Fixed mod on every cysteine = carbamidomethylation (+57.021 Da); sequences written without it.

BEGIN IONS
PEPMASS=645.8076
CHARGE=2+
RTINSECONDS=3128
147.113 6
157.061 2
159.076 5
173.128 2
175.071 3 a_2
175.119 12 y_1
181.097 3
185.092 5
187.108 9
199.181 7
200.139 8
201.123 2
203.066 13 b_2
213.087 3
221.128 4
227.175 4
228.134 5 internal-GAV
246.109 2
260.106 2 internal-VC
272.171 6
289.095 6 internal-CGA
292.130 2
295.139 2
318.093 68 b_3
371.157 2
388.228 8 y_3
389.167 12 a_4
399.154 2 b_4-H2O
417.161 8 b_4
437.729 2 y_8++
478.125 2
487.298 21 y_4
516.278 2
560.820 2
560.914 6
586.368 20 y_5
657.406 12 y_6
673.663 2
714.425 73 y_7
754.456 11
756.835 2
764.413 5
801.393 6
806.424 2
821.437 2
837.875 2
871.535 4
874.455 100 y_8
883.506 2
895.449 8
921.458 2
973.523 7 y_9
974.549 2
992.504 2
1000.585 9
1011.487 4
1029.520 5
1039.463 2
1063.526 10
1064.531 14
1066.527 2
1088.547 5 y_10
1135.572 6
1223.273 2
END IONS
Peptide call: SDDVCGAVVNVR (very high)
Mods: only the fixed ones
Elemental formula: C51H87N17O20S
Explained intensity: 66%
Bonds covered: 9 of 11
Neutral mass: 1289.601 Da

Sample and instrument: Species of origin: Homo sapiens. Recorded for this sample: strain: NB4; material: cells; medium: RPMI-1640; method: label-free nanoLC-MS/MS, Q Exactive, Top10 HCD. Fragmentation method: HCD.